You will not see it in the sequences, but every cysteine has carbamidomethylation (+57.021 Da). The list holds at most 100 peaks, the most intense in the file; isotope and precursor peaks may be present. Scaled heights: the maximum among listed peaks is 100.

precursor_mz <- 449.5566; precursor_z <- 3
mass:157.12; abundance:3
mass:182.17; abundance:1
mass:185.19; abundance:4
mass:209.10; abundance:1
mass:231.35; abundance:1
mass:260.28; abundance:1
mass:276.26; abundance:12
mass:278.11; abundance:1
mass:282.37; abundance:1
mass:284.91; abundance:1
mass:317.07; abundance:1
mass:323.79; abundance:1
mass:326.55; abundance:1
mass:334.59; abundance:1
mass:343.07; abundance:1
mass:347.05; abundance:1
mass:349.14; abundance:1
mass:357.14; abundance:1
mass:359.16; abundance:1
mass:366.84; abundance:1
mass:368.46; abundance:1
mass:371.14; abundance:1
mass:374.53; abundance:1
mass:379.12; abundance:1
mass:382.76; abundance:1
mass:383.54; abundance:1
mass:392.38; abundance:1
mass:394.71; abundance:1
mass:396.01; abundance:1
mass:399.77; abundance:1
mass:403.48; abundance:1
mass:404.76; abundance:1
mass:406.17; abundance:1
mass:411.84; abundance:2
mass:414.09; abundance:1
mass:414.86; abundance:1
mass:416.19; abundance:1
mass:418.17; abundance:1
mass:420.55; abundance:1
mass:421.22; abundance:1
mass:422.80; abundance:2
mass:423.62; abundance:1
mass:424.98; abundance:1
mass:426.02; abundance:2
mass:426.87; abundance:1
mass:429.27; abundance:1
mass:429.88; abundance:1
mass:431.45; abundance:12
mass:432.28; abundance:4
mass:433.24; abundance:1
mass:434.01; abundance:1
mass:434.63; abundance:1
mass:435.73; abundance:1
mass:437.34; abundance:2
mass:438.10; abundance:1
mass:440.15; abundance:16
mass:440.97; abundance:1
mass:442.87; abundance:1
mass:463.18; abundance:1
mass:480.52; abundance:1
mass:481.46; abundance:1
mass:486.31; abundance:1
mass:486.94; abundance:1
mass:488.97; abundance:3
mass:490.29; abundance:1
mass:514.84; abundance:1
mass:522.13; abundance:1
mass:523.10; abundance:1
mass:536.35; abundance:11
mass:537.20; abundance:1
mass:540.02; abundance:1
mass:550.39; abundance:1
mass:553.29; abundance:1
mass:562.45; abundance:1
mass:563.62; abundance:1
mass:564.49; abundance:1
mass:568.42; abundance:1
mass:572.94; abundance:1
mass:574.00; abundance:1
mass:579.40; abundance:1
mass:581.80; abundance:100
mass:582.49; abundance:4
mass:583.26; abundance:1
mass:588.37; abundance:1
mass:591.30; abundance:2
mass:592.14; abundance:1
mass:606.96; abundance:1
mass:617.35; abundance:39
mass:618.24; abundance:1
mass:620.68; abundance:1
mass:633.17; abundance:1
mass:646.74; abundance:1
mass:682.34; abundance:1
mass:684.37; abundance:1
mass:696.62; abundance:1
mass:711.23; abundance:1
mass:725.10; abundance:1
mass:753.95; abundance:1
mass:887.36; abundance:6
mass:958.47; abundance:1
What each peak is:
  276.26 y2+ +TR
  431.45 y7++
  488.97 y8++ +D
  581.80 y10++ +GE
  617.35 y11++ +A
  185.19 b2+ +IA
  536.35 b10++
Candidates, best first:
1. IAGEDQVDKDTR, probable, 90%
Mods: none; Monoisotopic mass: 1345.6474 Da; Mass error: +0.4 ppm; Share of listed intensity explained: 66%; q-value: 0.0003; Stretches of unproven order: G3-E4, Q6-D10, T11-R12

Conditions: Organism: Verticillium longisporum. Sample conditions: strain: Vl43; material: culture supernatant (exoproteome); medium: simulated xylem medium; time: 4 days in test medium after 4 days pre-culture. The proteins had been digested by trypsin. Which instrument and fragmentation? LTQ Orbitrap Velos and CID. The fragment scans are low resolution (about ±0.5 m/z).